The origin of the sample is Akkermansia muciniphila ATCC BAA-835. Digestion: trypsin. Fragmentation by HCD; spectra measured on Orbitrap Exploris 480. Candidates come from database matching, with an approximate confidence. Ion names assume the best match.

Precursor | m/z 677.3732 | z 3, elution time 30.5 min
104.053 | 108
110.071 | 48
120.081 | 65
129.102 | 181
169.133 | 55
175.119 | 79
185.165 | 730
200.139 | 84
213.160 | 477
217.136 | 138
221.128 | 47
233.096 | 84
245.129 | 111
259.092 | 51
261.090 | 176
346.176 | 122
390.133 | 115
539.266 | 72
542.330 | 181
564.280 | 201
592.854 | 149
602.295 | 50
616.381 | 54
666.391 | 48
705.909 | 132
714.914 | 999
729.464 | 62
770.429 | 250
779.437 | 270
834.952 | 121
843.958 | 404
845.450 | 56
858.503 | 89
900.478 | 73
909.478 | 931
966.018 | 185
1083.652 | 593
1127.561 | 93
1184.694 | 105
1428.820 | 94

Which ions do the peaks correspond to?
175.12 (y1) | 616.38 (y5) | 729.46 (y6) | 858.50 (y7) | 1083.65 (y9) | 542.33 (y9^2) | 1184.69 (y10) | 592.85 (y10^2) | 666.39 (y11^2) | 1428.82 (y12) | 714.91 (y12^2) | 779.44 (y13^2) | 843.96 (y14^2) | 909.48 (y15^2) | 966.02 (y16^2) | 213.16 (b2) | 705.91 (y12-18^2) | 770.43 (y13-18^2) | 834.95 (y14-18^2) | 900.48 (y15-18^2) | 185.17 (a2) | 217.14 (int LM-28) | 233.10 (int ME-28) | 245.13 (int LM) | 259.09 (int EE) | 261.09 (int ME) | 346.18 (int PFT) | 390.13 (int MEE) | 104.05 (imm(M)) | 120.08 (imm(F))

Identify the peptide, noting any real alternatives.
VLMEEPFTPKELKEAIR
Estimated probability: 0.99

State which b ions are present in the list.
b2.

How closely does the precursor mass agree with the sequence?
The theoretical value, m/z 677.3712, yields a relative error of +2.9 ppm.

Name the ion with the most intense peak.
What appears at m/z 714.914 is y12^2, namely the last 12 residues (PFTPKELKEAIR), charge 2+.

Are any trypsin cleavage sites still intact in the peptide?
2 found, after K10 and K13.